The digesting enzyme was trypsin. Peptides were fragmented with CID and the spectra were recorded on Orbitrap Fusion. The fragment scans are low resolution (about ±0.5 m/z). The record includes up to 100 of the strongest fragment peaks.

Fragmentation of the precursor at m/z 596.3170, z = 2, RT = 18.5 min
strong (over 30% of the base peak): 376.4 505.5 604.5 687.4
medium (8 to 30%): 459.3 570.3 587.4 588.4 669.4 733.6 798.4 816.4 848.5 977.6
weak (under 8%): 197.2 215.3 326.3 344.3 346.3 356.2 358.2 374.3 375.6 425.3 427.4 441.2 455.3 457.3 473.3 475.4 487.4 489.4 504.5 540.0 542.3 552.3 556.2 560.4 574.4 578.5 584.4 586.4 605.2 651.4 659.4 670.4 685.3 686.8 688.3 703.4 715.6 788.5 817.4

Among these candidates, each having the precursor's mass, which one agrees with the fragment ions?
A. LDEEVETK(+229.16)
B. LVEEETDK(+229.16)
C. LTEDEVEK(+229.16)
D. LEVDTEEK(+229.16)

Candidate C. b and y ion matches: 7 for A, 4 for B, 14 for C and 8 for D.

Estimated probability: 0.99
Fragment matches: y1 = 376.4; y2 = 505.5; y3 = 604.5; y4 = 733.6; y5 = 848.5; y6 = 977.6; y6++ = 489.4; y7++ = 540.0; b2 = 215.3; b3 = 344.3; b4 = 459.3; b6 = 687.4; b7 = 816.4; y2-H2O = 487.4; b3-H2O = 326.3; b4-H2O = 441.2; b5-H2O = 570.3; b6-H2O = 669.4; b7-H2O = 798.4; a5 = 560.4; a6 = 659.4; parent-H2O++ = 587.4; b6-H2O 13C = 670.4; b6 13C = 688.3; b7 13C = 817.4